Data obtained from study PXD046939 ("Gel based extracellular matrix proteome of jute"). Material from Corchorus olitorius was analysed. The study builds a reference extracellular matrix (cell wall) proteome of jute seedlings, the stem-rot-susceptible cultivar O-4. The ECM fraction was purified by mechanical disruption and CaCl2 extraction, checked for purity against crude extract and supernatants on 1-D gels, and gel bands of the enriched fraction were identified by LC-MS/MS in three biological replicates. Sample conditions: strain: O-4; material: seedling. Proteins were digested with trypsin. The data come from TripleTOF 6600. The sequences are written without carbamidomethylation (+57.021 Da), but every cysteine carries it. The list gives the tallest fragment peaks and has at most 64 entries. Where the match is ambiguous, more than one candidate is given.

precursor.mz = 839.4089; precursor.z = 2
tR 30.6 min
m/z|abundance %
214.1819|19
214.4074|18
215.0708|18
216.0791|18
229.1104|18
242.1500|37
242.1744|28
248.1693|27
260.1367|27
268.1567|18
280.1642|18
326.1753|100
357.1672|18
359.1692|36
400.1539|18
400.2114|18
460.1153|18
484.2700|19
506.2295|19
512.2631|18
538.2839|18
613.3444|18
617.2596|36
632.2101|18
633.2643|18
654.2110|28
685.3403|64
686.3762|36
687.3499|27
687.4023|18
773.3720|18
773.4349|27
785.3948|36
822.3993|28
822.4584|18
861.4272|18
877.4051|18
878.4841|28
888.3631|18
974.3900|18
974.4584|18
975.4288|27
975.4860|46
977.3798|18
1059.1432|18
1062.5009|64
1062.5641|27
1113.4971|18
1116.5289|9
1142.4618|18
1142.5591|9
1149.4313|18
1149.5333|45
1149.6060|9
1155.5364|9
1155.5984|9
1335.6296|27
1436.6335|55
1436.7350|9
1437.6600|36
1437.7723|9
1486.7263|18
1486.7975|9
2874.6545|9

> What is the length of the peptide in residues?
A total of 16 residues.

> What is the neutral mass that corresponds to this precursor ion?
Taking the proton mass 1.00728 off the m/z and then multiplying by 2 gives 1676.803 Da.

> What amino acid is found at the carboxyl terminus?
K, that is, lysine.

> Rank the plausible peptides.
QITWSSDSSPAVGNTK
Posterior probability: 0.99
Runners-up: none found

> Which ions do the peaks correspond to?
{"b2": 242.1500, "y2": 248.1693, "b3-NH3": 326.1753, "b4-NH3": 512.2631, "b6-H2O": 685.3403, "y7": 686.3762, "y8": 773.4349, "b8-NH3": 888.3631, "b9-H2O": 974.3900, "b9-NH3": 975.4288, "y10": 975.4860, "y11": 1062.5009, "y12": 1149.5333, "y13": 1335.6296, "y14": 1436.6335, "y14 isotope": 1437.6600}

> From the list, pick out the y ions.
y2, y7, y8, y10, y11, y12, y13 and y14.

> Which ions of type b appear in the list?
b2.